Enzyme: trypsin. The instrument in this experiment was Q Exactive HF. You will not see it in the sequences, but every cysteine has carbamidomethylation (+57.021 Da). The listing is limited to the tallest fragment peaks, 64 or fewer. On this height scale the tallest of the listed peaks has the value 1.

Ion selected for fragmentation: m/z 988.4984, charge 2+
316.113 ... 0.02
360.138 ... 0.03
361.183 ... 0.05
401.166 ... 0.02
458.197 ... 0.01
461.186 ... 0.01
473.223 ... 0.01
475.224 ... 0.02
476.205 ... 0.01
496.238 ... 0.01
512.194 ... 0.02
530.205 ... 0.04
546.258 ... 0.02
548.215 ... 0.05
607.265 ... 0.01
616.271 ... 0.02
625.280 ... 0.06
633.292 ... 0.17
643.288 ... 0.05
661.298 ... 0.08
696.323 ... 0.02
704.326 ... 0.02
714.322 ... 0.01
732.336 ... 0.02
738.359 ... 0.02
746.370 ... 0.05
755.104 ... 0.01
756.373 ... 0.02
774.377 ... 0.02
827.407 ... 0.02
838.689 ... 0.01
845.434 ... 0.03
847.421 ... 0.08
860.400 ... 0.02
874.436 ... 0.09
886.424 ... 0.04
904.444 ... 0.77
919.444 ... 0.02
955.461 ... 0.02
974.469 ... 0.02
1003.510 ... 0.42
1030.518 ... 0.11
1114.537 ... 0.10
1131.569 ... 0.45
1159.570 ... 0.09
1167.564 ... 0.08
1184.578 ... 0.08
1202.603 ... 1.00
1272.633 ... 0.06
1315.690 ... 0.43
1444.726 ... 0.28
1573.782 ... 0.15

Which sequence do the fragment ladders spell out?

A neutral mass of 1974.982 Da follows from the precursor at m/z 988.4984 with charge 2+.

y ladder, starting at 19.018 for water plus a proton, read from the C-terminus:
y? 361.183: +342.165 = perhaps R + W (order unknown)
y? 475.224: +114.041 = N
y? 546.258: +71.034 = A
y? 633.292: +87.034 = S
y? 746.370: +113.078 = L/I
y? 847.421: +101.051 = T
y? 904.444: +57.023 = G
y? 1003.510: +99.066 = V
y? 1131.569: +128.059 = Q
y? 1202.603: +71.034 = A
y? 1315.690: +113.087 = L/I
y? 1444.726: +129.036 = E
y? 1573.782: +129.056 = E
Between the last y ion and the whole peptide (MH+): 402.21 = residues left unassigned

b ions: N-terminus first, starting mass one proton (1.007):
b? 661.298: +660.291 = residues left unassigned
b? 774.377: +113.079 = L/I

These steps get as far as {402.21}EELAQVGTLSAN{342.165}, leaving the gaps open. L is written for L/I.

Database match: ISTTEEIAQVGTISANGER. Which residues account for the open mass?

ISTT accounts for the 402.21 gap (calc. 402.211).
GER accounts for the 342.165 gap (calc. 342.165).
The whole peptide comes to 1974.986 Da, against 1974.982 measured.

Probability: 99%
Peak assignments: 361.183 = y3; 475.224 = y4; 546.258 = y5; 633.292 = y6; 746.370 = y7; 847.421 = y8; 904.444 = y9; 1003.510 = y10; 1131.569 = y11; 1202.603 = y12; 1315.690 = y13; 1444.726 = y14; 1573.782 = y15; 661.298 = b6; 774.377 = b7; 845.434 = b8; 458.197 = y4-17; 616.271 = y6-17; 886.424 = y9-18; 1114.537 = y11-17; 1184.578 = y12-18; 643.288 = b6-18; 756.373 = b7-18; 827.407 = b8-18; 955.461 = b9-18; 360.138 = int. TEE; 461.186 = int. TTEE; 473.223 = int. TEEI